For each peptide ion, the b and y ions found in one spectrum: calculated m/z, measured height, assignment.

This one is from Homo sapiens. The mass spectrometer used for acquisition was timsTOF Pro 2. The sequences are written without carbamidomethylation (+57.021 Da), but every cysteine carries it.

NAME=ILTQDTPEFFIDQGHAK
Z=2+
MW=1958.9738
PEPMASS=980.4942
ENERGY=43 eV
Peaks
1632.765(416) "y14"
1504.707(234) "y13"
1389.680(340) "y12"
1288.632(451) "y11"
1045.520(141) "b9"
915.468(378) "y8"
898.452(243) "b8"
768.400(464) "y7"
672.356(474) "b6"
655.316(836) "y6"
571.309(368) "b5"
540.289(429) "y5"
456.282(397) "b4"
412.230(596) "y4"
355.209(301) "y3"
328.223(999) "b3"
$$$$

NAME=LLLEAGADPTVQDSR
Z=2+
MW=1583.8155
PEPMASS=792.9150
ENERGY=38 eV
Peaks
1116.528(432) "y11"
1045.491(348) "y10"
988.469(613) "y9"
917.432(428) "y8"
880.477(264) "b9"
802.405(999) "y7"
705.353(458) "y6"
668.398(466) "b7"
597.361(437) "b6"
540.339(554) "b5"
505.237(600) "y4"
469.302(890) "b4"
340.259(735) "b3"
262.151(810) "y2"
227.175(756) "b2"
$$$$

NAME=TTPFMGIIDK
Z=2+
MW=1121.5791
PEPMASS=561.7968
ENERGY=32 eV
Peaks
920.491(444) "y8"
823.438(999) "y7"
676.370(993) "y6"
545.329(705) "y5"
488.308(790) "y4"
203.103(816) "b2"
$$$$

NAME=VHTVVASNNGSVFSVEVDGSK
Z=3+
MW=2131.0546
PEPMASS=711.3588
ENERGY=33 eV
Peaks
1324.638(188) "y13"
1312.664(92) "b13"
1210.595(188) "y12"
1165.596(158) "b12"
1153.573(54) "y11"
1066.542(220) "y10"
1066.528(426) "b11"
979.496(163) "b10"
967.473(715) "y9"
948.471(306) "y19++"
922.474(146) "b9"
848.413(247) "y17++"
820.405(999) "y8"
814.407(318) "b16++"
808.431(259) "b8"
763.360(254) "y15++"
733.373(809) "y7"
700.352(250) "b14++"
694.388(143) "b7"
662.823(261) "y13++"
634.304(646) "y6"
607.356(513) "b6"
583.302(190) "b12++"
577.290(230) "y11++"
536.319(649) "b5"
533.774(301) "y10++"
533.767(358) "b11++"
505.262(711) "y5"
490.251(209) "b10++"
484.240(405) "y9++"
461.741(543) "b9++"
437.251(452) "b4"
410.706(217) "y8++"
406.193(439) "y4"
367.190(565) "y7++"
338.182(156) "b3"
291.166(341) "y3"
237.135(466) "b2"
$$$$

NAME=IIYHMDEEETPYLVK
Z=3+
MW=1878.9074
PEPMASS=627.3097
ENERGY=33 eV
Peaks
1353.624(153) "y11"
1261.541(10) "b10"
1222.584(42) "y10"
1160.493(110) "b9"
1107.557(87) "y9"
1031.450(161) "b8"
978.514(39) "y8"
902.408(135) "b7"
883.919(282) "y14++"
849.472(105) "y7"
827.377(154) "y13++"
773.365(291) "b6"
761.332(91) "b12++"
745.845(240) "y12++"
720.429(558) "y6"
677.316(127) "y11++"
658.338(127) "b5"
631.274(134) "b10++"
619.381(999) "y5"
580.750(148) "b9++"
527.298(168) "b4"
522.329(621) "y4"
516.229(151) "b8++"
451.707(156) "b7++"
360.718(206) "y6++"
359.265(124) "y3"
310.194(193) "y5++"
246.181(77) "y2"
$$$$

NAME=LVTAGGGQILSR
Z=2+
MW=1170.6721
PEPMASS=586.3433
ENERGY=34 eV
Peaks
959.527(591) "y10"
858.479(419) "y9"
787.442(467) "y8"
730.421(526) "y7"
684.367(650) "b8"
673.399(999) "y6"
488.319(553) "y4"
375.235(779) "y3"
$$$$

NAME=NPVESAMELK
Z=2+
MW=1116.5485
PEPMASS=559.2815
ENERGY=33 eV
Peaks
906.460(559) "y8"
807.392(701) "y7"
729.324(732) "b7"
678.349(429) "y6"
591.317(999) "y5"
520.280(727) "y4"
$$$$

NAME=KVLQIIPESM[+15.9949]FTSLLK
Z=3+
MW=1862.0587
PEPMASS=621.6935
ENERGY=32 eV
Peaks
1302.713(216) "b11"
1168.592(404) "y10"
1071.539(248) "y9"
1008.609(305) "b9"
942.496(106) "y8"
855.464(347) "y7"
708.429(305) "y6"
695.481(836) "b6"
584.800(893) "y10++"
582.397(999) "b5"
471.752(599) "y8++"
469.313(609) "b4"
460.313(418) "y4"
$$$$